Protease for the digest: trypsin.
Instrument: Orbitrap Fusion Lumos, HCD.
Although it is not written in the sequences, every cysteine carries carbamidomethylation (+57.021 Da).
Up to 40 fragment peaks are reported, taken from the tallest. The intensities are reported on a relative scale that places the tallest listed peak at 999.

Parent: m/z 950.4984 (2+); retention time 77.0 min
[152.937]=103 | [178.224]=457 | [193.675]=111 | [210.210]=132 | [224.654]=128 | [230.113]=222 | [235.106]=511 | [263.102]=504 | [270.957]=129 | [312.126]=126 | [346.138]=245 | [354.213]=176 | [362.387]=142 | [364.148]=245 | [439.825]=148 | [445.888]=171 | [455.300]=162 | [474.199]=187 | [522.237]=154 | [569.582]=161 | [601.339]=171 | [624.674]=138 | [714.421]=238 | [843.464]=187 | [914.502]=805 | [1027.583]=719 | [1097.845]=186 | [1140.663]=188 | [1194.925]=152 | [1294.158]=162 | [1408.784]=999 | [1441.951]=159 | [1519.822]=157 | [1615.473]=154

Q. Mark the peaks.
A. 1408.784 (y13), 914.502 (y8), 1027.583 (y9), 235.106 (a2), 263.102 (b2), 364.148 (b3), 346.138 (b3-H2O), 714.421 (y6), 230.113 (int(TQ)), 1140.663 (y10), 843.464 (y7), 474.199 (b4-H2O), 601.339 (y5), 1519.822 (y14-NH3)

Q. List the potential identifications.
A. DFTQPGNIIAEIAQLNR
Assignment confidence: 99%
Could also be: none in contention

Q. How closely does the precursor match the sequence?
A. A theoretical m/z of 950.4998 puts the error at -1.5 ppm.

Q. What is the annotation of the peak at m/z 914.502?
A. m/z 914.502 is identified as y8, representing the last 8 residues (AEIAQLNR), charge 1+.